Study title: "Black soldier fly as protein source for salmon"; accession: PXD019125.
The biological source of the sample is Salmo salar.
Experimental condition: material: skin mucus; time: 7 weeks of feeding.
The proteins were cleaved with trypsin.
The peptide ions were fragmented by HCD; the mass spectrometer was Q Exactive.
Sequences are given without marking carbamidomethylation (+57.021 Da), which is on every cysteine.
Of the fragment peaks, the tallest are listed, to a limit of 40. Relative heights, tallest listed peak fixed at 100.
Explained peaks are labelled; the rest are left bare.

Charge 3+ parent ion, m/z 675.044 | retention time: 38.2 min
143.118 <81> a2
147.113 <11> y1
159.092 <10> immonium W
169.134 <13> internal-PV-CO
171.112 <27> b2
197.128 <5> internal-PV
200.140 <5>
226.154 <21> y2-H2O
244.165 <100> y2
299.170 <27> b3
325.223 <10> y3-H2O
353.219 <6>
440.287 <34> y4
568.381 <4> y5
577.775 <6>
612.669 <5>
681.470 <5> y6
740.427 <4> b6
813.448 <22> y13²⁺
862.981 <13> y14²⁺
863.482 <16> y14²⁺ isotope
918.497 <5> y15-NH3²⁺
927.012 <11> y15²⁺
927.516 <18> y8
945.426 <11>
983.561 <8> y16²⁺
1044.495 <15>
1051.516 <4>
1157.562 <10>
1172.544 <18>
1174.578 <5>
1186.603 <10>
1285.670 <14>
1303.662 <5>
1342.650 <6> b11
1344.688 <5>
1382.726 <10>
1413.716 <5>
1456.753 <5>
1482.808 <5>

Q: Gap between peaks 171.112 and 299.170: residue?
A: The two peaks differ by 128.058; this matches glutamine (Q), residue mass 128.059.

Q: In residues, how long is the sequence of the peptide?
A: Peptide length = 17 residues.

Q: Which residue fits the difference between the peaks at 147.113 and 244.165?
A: gap=97.052; residue=proline (P); residue mass=97.053

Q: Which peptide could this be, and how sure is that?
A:
  GLQVWRIENMDLKPVPK: 99%

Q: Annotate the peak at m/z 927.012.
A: m/z 927.012 represents y15²⁺, namely the last 15 residues (QVWRIENMDLKPVPK), charge 2+.

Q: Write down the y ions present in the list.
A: y1, y2, y4, y5, y6, y8, y13, y14, y15 and y16.

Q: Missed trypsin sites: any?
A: 1 missed, following R6.

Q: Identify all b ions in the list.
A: b2, b3, b6 and b11.